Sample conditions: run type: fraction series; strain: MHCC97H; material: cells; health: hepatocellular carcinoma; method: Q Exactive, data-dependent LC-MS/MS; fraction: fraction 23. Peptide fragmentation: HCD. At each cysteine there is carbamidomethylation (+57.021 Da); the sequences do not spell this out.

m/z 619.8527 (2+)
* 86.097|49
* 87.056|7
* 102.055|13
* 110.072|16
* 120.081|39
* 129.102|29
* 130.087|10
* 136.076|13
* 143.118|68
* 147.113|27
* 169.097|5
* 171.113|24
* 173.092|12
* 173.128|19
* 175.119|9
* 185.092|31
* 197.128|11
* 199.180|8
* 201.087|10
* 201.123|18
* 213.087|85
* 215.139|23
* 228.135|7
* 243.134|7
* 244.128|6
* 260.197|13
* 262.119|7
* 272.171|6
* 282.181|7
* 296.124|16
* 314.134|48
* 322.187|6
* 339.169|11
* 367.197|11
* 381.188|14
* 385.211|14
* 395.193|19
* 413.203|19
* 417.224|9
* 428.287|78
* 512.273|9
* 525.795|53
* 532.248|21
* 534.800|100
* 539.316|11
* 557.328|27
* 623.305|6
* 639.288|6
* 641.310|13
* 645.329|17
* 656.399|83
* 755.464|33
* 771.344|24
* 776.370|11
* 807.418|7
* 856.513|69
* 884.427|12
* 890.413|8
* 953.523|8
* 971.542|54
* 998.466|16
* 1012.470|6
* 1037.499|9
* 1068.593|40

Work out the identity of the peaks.
147.113,y1 +K
260.197,y2 +L
428.287,y4 +PA
557.328,y5 +E
656.399,y6 +V
755.464,y7 +V
856.513,y8 +T
971.542,y9 +D
1068.593,y10 +P
534.800,y10++
171.113,b2 +AV
129.102,y1-H2O
130.087,y1-NH3
539.316,y5-H2O
953.523,y9-H2O
525.795,y10-H2O++
143.118,a2
169.097,internal-PA
173.128,internal-TV-CO
185.092,internal-PD-CO
197.128,internal-VP
201.123,internal-TV
213.087,internal-PD
282.181,internal-PAL
296.124,internal-PDT-H2O
314.134,internal-PDT
413.203,internal-VPDT
512.273,internal-PDTVV
641.310,internal-PDTVVE
86.097,immonium L/I
102.055,immonium E

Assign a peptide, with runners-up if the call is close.
AVPDTVVEPALK
Est. probability: 99%
Could also be: nothing close

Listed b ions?
b2.